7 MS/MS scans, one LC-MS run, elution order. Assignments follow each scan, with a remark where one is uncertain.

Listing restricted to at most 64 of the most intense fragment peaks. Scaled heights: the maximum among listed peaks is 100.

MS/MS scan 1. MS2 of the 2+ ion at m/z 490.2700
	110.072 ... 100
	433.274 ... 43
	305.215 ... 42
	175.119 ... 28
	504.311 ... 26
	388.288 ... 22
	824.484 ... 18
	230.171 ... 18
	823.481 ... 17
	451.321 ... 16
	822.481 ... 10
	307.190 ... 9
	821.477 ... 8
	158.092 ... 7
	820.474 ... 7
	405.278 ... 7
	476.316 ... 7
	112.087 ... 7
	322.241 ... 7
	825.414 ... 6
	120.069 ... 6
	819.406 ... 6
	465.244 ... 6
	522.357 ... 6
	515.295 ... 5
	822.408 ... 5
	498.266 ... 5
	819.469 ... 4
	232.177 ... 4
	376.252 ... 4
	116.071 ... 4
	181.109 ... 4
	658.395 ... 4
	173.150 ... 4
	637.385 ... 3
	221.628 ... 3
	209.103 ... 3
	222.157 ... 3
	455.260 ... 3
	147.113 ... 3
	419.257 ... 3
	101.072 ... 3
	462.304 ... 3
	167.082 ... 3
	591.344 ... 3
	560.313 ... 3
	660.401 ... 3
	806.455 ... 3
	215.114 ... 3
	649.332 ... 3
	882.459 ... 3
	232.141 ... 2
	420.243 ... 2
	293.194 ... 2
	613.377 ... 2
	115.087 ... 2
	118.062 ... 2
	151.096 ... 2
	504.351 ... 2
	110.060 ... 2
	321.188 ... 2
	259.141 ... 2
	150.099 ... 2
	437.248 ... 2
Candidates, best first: none found

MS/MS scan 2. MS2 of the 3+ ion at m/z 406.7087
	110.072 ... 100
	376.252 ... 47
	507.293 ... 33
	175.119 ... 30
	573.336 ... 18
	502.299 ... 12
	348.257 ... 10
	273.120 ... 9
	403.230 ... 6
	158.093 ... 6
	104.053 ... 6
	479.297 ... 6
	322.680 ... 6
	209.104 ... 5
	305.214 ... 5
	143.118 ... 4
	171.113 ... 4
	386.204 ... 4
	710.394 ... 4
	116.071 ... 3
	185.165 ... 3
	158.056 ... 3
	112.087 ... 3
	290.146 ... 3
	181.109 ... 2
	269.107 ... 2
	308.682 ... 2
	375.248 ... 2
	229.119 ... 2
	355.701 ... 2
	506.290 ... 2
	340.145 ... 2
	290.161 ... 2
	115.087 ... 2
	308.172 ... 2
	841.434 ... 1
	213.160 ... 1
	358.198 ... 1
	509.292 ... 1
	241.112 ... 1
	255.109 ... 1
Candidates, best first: no peptide assigned
Some peaks fit a peptide that may have been co-isolated: [+304.2071]-AMHAVIDR (3+), giving y1 175.119, y2 290.146, y3 403.230, y4 502.299, b2 507.293, y5 573.336, y6 710.394, y7 841.434

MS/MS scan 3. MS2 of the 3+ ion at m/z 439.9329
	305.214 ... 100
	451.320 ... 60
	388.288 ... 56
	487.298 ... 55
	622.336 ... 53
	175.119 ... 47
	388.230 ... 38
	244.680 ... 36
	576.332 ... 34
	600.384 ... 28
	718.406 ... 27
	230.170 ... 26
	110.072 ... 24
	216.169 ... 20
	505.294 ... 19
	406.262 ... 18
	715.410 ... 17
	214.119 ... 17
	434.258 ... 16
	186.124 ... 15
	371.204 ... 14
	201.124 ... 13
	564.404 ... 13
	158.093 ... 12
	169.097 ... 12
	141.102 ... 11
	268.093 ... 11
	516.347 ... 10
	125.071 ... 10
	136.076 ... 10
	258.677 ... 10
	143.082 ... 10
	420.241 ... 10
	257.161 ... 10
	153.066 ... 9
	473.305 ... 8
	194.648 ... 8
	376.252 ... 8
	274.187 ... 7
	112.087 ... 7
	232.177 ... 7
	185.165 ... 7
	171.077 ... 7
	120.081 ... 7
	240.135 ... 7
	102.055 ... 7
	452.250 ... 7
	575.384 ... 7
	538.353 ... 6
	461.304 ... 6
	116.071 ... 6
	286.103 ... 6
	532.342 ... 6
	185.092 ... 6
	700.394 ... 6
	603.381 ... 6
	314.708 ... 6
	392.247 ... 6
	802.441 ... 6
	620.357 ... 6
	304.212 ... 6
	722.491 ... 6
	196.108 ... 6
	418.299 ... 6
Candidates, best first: no peptide assigned

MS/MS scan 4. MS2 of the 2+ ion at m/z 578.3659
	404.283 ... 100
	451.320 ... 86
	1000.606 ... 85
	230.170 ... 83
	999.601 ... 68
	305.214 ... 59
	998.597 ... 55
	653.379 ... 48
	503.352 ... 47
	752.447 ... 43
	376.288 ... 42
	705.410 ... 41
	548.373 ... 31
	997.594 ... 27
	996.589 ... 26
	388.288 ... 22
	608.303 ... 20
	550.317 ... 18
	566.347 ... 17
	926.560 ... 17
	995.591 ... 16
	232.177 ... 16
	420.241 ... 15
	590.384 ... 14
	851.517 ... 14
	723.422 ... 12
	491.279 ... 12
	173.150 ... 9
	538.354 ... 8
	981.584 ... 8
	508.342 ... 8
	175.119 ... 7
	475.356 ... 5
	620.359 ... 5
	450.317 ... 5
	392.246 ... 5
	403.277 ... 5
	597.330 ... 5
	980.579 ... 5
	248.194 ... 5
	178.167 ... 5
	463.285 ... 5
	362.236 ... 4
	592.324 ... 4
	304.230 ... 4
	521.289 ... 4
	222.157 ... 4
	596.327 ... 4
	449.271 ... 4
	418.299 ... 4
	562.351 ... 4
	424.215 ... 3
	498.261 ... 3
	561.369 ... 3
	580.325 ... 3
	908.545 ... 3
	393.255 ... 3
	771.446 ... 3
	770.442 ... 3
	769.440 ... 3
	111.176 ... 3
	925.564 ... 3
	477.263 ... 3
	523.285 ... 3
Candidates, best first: not identified

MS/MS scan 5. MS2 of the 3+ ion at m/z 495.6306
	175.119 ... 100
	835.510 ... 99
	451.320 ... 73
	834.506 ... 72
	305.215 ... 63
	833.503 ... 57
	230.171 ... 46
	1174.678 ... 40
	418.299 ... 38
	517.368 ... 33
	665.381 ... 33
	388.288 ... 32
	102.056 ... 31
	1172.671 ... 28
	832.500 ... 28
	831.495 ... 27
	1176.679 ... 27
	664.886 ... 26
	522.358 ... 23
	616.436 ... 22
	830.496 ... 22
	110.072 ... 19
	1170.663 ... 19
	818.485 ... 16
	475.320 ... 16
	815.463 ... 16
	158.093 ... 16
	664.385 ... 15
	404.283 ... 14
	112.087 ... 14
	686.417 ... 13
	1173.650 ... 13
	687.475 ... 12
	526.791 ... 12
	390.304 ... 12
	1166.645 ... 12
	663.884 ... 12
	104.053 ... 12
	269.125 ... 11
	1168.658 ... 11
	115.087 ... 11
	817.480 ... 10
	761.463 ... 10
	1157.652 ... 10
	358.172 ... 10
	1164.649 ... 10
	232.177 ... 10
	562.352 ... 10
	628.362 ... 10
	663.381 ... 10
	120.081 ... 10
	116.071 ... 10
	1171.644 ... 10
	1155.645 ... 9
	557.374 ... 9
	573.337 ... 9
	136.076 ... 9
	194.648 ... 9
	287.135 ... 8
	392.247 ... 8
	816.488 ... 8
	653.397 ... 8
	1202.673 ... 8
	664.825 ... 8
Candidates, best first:
* [+304.2071]-IREEMAK[+304.2071] - 0.65
Peak assignments:
	175.119 ... 100 [unassigned]
	835.510 ... 99 [unassigned]
	451.320 ... 73 [y1]
	834.506 ... 72 [unassigned]
	305.215 ... 63 [intact tag]
	833.503 ... 57 [unassigned]
	230.171 ... 46 [unassigned]
	1174.678 ... 40 [unassigned]
	418.299 ... 38 [b1]
	517.368 ... 33 [unassigned]
	665.381 ... 33 [unassigned]
	388.288 ... 32 [unassigned]
	102.056 ... 31 [imm. E]
	1172.671 ... 28 [unassigned]
	832.500 ... 28 [unassigned]
	831.495 ... 27 [unassigned]
	1176.679 ... 27 [unassigned]
	664.886 ... 26 [unassigned]
	522.358 ... 23 [y2]
	616.436 ... 22 [unassigned]
	830.496 ... 22 [unassigned]
	110.072 ... 19 [unassigned]
	1170.663 ... 19 [unassigned]
	818.485 ... 16 [unassigned]
	475.320 ... 16 [unassigned]
	815.463 ... 16 [b4-NH3]
	158.093 ... 16 [unassigned]
	664.385 ... 15 [unassigned]
	404.283 ... 14 [unassigned]
	112.087 ... 14 [imm. R-NH3]
	686.417 ... 13 [b3-NH3]
	1173.650 ... 13 [unassigned]
	687.475 ... 12 [unassigned]
	526.791 ... 12 [unassigned]
	390.304 ... 12 [a1]
	1166.645 ... 12 [unassigned]
	663.884 ... 12 [unassigned]
	104.053 ... 12 [imm. M]
	269.125 ... 11 [unassigned]
	1168.658 ... 11 [unassigned]
	115.087 ... 11 [unassigned]
	817.480 ... 10 [unassigned]
	761.463 ... 10 [unassigned]
	1157.652 ... 10 [unassigned]
	358.172 ... 10 [unassigned]
	1164.649 ... 10 [unassigned]
	232.177 ... 10 [unassigned]
	562.352 ... 10 [unassigned]
	628.362 ... 10 [unassigned]
	663.381 ... 10 [unassigned]
	120.081 ... 10 [unassigned]
	116.071 ... 10 [unassigned]
	1171.644 ... 10 [unassigned]
	1155.645 ... 9 [unassigned]
	557.374 ... 9 [b2-NH3]
	573.337 ... 9 [unassigned]
	136.076 ... 9 [unassigned]
	194.648 ... 9 [unassigned]
	287.135 ... 8 [unassigned]
	392.247 ... 8 [unassigned]
	816.488 ... 8 [unassigned]
	653.397 ... 8 [y3]
	1202.673 ... 8 [unassigned]
	664.825 ... 8 [unassigned]

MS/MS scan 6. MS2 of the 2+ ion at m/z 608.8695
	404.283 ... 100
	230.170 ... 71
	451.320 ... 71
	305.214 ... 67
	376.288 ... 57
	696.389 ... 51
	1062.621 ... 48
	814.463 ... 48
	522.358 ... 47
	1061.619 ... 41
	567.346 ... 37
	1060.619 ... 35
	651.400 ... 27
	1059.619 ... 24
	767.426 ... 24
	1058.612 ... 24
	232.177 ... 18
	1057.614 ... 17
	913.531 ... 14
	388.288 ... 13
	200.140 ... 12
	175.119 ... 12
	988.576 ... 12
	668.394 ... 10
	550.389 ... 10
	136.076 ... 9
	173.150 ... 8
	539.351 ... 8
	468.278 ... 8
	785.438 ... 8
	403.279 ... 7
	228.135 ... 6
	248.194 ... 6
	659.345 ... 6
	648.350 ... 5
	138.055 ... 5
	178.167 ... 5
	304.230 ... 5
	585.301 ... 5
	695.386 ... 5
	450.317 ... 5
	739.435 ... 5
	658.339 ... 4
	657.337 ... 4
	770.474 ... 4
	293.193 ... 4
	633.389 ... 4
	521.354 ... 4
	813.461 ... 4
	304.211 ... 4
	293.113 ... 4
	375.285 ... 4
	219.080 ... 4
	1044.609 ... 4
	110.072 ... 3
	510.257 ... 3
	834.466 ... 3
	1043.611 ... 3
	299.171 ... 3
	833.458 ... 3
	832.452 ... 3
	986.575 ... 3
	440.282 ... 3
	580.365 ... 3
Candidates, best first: no reliable match

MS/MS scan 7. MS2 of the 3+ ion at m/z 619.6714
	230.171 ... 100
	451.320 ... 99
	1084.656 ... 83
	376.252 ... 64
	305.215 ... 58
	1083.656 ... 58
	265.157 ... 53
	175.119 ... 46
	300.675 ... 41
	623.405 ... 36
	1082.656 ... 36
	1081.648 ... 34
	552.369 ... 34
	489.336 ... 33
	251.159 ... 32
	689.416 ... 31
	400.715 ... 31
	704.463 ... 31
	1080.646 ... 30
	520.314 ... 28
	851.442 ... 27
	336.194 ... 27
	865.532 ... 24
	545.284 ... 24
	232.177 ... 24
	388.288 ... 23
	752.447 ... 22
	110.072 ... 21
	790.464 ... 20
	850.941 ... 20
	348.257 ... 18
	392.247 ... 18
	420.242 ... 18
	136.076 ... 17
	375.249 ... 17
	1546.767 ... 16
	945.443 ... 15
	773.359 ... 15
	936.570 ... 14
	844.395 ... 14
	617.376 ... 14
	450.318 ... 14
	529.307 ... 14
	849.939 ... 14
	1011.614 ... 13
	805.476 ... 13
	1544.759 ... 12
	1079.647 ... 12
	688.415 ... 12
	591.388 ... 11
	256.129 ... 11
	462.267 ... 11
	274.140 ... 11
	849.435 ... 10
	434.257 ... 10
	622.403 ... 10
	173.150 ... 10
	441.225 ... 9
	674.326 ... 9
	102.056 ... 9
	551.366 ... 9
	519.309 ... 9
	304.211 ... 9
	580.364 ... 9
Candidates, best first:
* [+304.2071]-TSK[+304.2071]EEESPWR - 0.70
Peak assignments:
	230.171 ... 100 [unassigned]
	451.320 ... 99 [unassigned]
	1084.656 ... 83 [unassigned]
	376.252 ... 64 [unassigned]
	305.215 ... 58 [intact tag]
	1083.656 ... 58 [unassigned]
	265.157 ... 53 [unassigned]
	175.119 ... 46 [y1]
	300.675 ... 41 [unassigned]
	623.405 ... 36 [unassigned]
	1082.656 ... 36 [unassigned]
	1081.648 ... 34 [unassigned]
	552.369 ... 34 [unassigned]
	489.336 ... 33 [unassigned]
	251.159 ... 32 [unassigned]
	689.416 ... 31 [unassigned]
	400.715 ... 31 [unassigned]
	704.463 ... 31 [unassigned]
	1080.646 ... 30 [unassigned]
	520.314 ... 28 [unassigned]
	851.442 ... 27 [unassigned]
	336.194 ... 27 [unassigned]
	865.532 ... 24 [unassigned]
	545.284 ... 24 [y4]
	232.177 ... 24 [unassigned]
	388.288 ... 23 [unassigned]
	752.447 ... 22 [unassigned]
	110.072 ... 21 [unassigned]
	790.464 ... 20 [unassigned]
	850.941 ... 20 [unassigned]
	348.257 ... 18 [unassigned]
	392.247 ... 18 [unassigned]
	420.242 ... 18 [unassigned]
	136.076 ... 17 [unassigned]
	375.249 ... 17 [unassigned]
	1546.767 ... 16 [unassigned]
	945.443 ... 15 [unassigned]
	773.359 ... 15 [unassigned]
	936.570 ... 14 [unassigned]
	844.395 ... 14 [unassigned]
	617.376 ... 14 [unassigned]
	450.318 ... 14 [unassigned]
	529.307 ... 14 [unassigned]
	849.939 ... 14 [unassigned]
	1011.614 ... 13 [unassigned]
	805.476 ... 13 [unassigned]
	1544.759 ... 12 [unassigned]
	1079.647 ... 12 [unassigned]
	688.415 ... 12 [unassigned]
	591.388 ... 11 [unassigned]
	256.129 ... 11 [unassigned]
	462.267 ... 11 [unassigned]
	274.140 ... 11 [unassigned]
	849.435 ... 10 [unassigned]
	434.257 ... 10 [unassigned]
	622.403 ... 10 [unassigned]
	173.150 ... 10 [unassigned]
	441.225 ... 9 [y3-NH3]
	674.326 ... 9 [y5]
	102.056 ... 9 [imm. E]
	551.366 ... 9 [unassigned]
	519.309 ... 9 [b4-NH3 2+]
	304.211 ... 9 [unassigned]
	580.364 ... 9 [unassigned]

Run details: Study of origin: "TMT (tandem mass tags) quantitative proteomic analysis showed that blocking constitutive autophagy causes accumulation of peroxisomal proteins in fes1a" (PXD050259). Source species: Arabidopsis thaliana. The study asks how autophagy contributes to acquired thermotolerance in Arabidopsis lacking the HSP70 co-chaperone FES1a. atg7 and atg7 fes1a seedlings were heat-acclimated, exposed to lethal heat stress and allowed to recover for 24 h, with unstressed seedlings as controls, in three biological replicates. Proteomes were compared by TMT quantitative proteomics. Nine-day-old seedlings were lysed in SDT buffer, digested with trypsin by FASP, and 100 µg peptides per sample were TMT-labelled. The pooled peptides were fractionated and analysed by LC-MS/MS on a Q Exactive HF. Sample details: material: seedlings; medium: MS solid medium. The protein sample was treated with trypsin for digestion. Recorded with HCD fragmentation (instrument: Q Exactive HF).